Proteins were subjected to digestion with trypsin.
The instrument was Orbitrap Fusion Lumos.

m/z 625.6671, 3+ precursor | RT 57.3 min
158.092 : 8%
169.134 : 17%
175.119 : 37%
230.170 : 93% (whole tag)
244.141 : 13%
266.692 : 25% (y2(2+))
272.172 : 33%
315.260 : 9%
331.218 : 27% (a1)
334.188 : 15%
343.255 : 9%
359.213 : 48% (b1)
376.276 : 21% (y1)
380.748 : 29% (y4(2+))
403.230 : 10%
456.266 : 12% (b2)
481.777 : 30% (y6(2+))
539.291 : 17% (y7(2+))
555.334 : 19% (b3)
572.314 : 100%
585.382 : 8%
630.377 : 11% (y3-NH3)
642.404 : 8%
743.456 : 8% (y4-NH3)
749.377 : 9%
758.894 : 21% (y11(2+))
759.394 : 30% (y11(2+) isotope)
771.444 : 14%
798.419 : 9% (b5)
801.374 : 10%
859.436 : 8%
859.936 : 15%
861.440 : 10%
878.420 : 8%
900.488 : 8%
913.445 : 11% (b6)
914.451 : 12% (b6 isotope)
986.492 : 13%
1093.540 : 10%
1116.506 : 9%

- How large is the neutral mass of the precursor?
  The value is 1873.979 Da, the product of (m/z − 1.00728) and 3.

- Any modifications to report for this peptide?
  Yes. To be listed: a TMT 6/10/11-plex tag on the N-terminus and a TMT 6/10/11-plex tag on K12.

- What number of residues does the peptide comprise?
  Peptide length = 12 residues.

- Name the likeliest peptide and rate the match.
  (+229.16)-EPVQDDSDLDRK(+229.16), confident

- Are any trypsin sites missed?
  It contains 1, located after R11.

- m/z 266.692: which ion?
  Ion y2(2+) is the peak at m/z 266.692: the last 2 residues (RK), charge 2+.